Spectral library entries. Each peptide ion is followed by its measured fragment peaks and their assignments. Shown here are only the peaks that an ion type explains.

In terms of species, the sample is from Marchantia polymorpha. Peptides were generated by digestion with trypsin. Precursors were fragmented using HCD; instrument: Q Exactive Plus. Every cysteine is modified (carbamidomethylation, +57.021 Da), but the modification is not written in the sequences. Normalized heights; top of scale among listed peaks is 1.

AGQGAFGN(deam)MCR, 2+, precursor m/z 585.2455
913.3633 / 1.00 [y8]
785.3062 / 0.92 [y6]
638.2339 / 0.82 [y5]
101.0711 / 0.54 [a2]
175.1183 / 0.40 [y1]
120.0806 / 0.39 [F immonium]
466.1909 / 0.37 [y3]
856.3445 / 0.33 [y7]
129.0658 / 0.32 [b2]
186.0864 / 0.27 [int. GQ]
257.1237 / 0.26 [b3]
314.1438 / 0.16 [b4]
229.1305 / 0.13 [a3]
368.1563 / 0.11 [b5-NH3]
385.1818 / 0.11 [b5]
243.1077 / 0.08 [int. GQG]
Certainty: 98%

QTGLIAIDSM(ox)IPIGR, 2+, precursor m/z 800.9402
1088.5753 / 1.00 [y10]
442.2765 / 0.75 [y4]
904.4533 / 0.57 [y8]
791.9341 / 0.50 [parent-H2O²⁺]
1017.5381 / 0.47 [y9]
400.2185 / 0.41 [b4]
1024.5769 / 0.41 [y10-CH4SO]
1201.6594 / 0.40 [y11]
383.1911 / 0.38 [b4-NH3]
230.1132 / 0.33 [b2]
789.4281 / 0.31 [y7]
496.2765 / 0.27 [b5-NH3]
287.1341 / 0.23 [b3]
567.3132 / 0.23 [b6-NH3]
840.4565 / 0.20 [y8-CH4SO]
382.2076 / 0.20 [b4-H2O]
1137.6611 / 0.19 [y11-CH4SO]
953.5412 / 0.19 [y9-CH4SO]
1371.7698 / 0.18 [y13]
272.1600 / 0.17 [int. TGL]
232.1400 / 0.15 [y2]
372.2233 / 0.15 [a4]
212.1029 / 0.12 [b2-H2O]
495.2913 / 0.11 [b5-H2O]
513.3028 / 0.11 [b5]
725.4293 / 0.11 [y7-CH4SO]
175.1189 / 0.10 [y1]
101.0711 / 0.10 [a1]
202.1179 / 0.10 [a2]
269.1239 / 0.10 [b3-H2O]
Certainty: 99%

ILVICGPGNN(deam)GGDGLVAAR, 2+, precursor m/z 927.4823
227.1749 / 1.00 [b2]
326.2430 / 0.91 [b3]
1255.5992 / 0.84 [y14]
1415.6301 / 0.75 [y15]
1198.5787 / 0.57 [y13]
815.4352 / 0.50 [y9]
708.3184 / 0.46 [y15²⁺]
930.4632 / 0.33 [y10]
586.3668 / 0.33 [y6]
599.7939 / 0.32 [y13²⁺]
317.1923 / 0.29 [y3]
199.1799 / 0.27 [a2]
628.3012 / 0.27 [y14²⁺]
1528.7108 / 0.26 [y16]
764.8626 / 0.23 [y16²⁺]
175.1187 / 0.19 [y1]
486.2745 / 0.16 [int. LVIC]
274.1207 / 0.16 [int. IC]
341.2177 / 0.15 [int. GLVA]
246.1552 / 0.14 [y2]
185.1644 / 0.13 [int. LV-CO]
1398.6073 / 0.12 [y15-NH3]
439.3275 / 0.12 [b4]
213.1589 / 0.12 [int. LV]
411.3311 / 0.11 [a4]
1044.5056 / 0.11 [y11]
416.2624 / 0.10 [y4]
Certainty: 99%

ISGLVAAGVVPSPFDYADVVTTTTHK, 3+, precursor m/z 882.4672
889.9287 / 1.00 [y16²⁺]
797.8870 / 0.44 [y14²⁺]
1778.8513 / 0.39 [y16]
939.4625 / 0.38 [y17²⁺]
258.1434 / 0.34 [b3]
357.2108 / 0.29 [int. SGLV]
299.1707 / 0.22 [int. VAAG]
343.2322 / 0.22 [a4]
1001.5209 / 0.19 [y9]
787.4263 / 0.18 [y7]
688.3569 / 0.18 [y6]
371.2263 / 0.17 [b4]
1072.5602 / 0.16 [y10]
768.4563 / 0.15 [b9]
228.1331 / 0.14 [int. AGV]
1594.7706 / 0.13 [y14]
1235.6193 / 0.13 [y11]
240.1331 / 0.13 [b3-H2O]
544.2358 / 0.12 [int. PSPFD]
886.4948 / 0.12 [y8]
360.1534 / 0.12 [int. PFD]
327.2016 / 0.11 [int. AGVV]
841.3989 / 0.10 [y15²⁺]
136.0750 / 0.10 [Y immonium]
1350.6417 / 0.10 [y12]
185.0909 / 0.09 [int. PS]
470.2950 / 0.09 [b5]
867.5260 / 0.09 [b10]
541.3317 / 0.08 [b6]
201.1223 / 0.08 [b2]
1017.5094 / 0.08 [y19²⁺]
612.3707 / 0.08 [b7]
669.3867 / 0.07 [b8]
Certainty: 99%